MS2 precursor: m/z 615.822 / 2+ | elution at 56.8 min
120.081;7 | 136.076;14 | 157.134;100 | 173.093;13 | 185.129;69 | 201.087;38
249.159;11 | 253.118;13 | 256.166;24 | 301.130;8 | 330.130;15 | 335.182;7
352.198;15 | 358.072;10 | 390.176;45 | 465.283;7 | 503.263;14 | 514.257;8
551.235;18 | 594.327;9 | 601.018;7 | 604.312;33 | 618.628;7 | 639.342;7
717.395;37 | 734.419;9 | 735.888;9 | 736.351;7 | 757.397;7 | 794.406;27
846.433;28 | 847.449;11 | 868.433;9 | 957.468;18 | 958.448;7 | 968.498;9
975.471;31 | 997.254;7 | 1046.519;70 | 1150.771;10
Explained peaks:
253.118	y2
390.176	y3
503.263	y4
604.312	y5
717.395	y6
846.433	y7
975.471	y8
1046.519	y9
185.129	b2
256.166	b3
514.257	b5
957.468	y8-H2O
157.134	a2
173.093	int AE-CO
201.087	int AE
301.130	int HY
330.130	int AEE
352.198	int TLH
465.283	int ITLH
136.076	imm. Y
Match: ALAEEITLHYA 99%
Mods: none
Molecular formula: C56H87N13O18
Intensity explained: 76%
Bonds covered: 8 of 10
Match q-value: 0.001

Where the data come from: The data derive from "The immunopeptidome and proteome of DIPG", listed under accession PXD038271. Derived from Homo sapiens. Sample conditions: strain: SU-DIPG43; material: cultured cells; health: diffuse intrinsic pontine glioma; medium: tumor stem medium; extract: HLA-A2 peptide pull-down (BB7.2); method: Q Exactive Plus, nanoLC-MS/MS DDA. The peptides were measured without protease digestion.